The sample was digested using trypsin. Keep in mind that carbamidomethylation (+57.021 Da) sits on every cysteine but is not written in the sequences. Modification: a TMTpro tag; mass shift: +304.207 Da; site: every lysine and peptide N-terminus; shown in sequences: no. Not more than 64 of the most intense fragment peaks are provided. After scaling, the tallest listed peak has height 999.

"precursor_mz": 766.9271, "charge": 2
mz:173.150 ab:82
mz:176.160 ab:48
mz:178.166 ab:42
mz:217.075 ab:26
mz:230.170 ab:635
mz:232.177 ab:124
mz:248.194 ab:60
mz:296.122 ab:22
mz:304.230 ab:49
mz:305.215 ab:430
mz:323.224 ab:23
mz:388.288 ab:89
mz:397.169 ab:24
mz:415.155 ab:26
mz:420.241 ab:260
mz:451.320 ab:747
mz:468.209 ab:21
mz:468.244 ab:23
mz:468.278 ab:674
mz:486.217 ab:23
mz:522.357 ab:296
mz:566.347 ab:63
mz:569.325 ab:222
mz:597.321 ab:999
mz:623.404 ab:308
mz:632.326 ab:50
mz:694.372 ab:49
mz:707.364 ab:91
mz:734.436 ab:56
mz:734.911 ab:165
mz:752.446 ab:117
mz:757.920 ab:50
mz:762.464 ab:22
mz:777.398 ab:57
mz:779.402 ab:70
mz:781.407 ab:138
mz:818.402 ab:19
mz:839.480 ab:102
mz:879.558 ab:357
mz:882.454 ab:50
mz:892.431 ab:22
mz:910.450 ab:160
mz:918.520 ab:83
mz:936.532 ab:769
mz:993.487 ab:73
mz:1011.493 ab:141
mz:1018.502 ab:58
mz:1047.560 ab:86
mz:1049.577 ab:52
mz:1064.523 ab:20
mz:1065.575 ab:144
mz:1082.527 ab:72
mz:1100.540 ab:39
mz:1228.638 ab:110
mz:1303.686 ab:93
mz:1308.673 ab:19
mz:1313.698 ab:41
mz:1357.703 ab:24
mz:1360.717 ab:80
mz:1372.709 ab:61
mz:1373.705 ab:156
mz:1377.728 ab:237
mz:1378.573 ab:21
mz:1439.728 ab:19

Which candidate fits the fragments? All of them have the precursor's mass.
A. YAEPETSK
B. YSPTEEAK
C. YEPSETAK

Answer: C (YEPSETAK). b and y ions matched: 4 for A, 7 for B and 15 for C.

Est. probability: 99%
Annotated peaks:
ion	m/z
tag ion	305.215
y5++	420.241
y1	451.320
b1	468.278
internal-PSETA	486.217
y2	522.357
a2	569.325
b2	597.321
y3	623.404
b3	694.372
y4-H2O	734.436
y4	752.446
prec-H2O++	757.920
b4	781.407
y5	839.480
a5	882.454
b5-H2O	892.431
b5	910.450
y6-H2O	918.520
y6	936.532
b6-H2O	993.487
b6	1011.493
y7-H2O	1047.560
b7-H2O	1064.523
y7	1065.575
b7	1082.527